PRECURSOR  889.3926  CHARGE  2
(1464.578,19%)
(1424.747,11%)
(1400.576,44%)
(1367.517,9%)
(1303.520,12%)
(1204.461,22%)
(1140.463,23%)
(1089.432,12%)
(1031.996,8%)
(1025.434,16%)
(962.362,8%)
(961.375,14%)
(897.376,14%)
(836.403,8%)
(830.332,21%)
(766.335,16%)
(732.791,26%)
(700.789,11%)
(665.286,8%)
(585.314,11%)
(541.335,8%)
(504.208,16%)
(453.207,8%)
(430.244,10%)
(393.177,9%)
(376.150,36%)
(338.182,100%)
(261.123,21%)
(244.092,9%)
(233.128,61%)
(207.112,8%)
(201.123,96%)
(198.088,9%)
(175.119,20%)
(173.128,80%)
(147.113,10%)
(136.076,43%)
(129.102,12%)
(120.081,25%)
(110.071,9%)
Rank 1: SLLPYDQMTM(ox)EDYR [very strong, 98%]
Formula: C76H116N18O27S2
Error: +0.4 ppm
Share of listed intensity explained: 84%
Bond coverage: 10 of 13
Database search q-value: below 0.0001
Protein: ATP synthase subunit d, mitochondrial (ATPsynD, Q24251)
Species: Drosophila melanogaster
Residues the ladder does not order: S1-L2, T9-E11
Matched peaks: y1 = 175.12 | y2 = 338.18 | y3 = 453.21 | y6 = 830.33 | y7 = 961.38 | y8 = 1089.43 | y9 = 1204.46 | y10 = 1367.52 | y11 = 1464.58 | y11^2 = 732.79 | b2 = 201.12 | y5-CH4SO = 665.29 | y6-CH4SO = 766.34 | y7-CH4SO = 897.38 | y8-CH4SO = 1025.43 | y9-CH4SO = 1140.46 | y10-CH4SO = 1303.52 | y11-CH4SO = 1400.58 | y11-CH4SO^2 = 700.79 | a2 = 173.13 | int(PY-CO) = 233.13 | int(DQ) = 244.09 | int(PY) = 261.12 | int(PYD) = 376.15 | int(PYDQ) = 504.21 | imm. Y = 136.08

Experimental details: The sample originates from Drosophila melanogaster. The protein sample was treated with trypsin for digestion. Instrument: Q Exactive; fragmentation: HCD.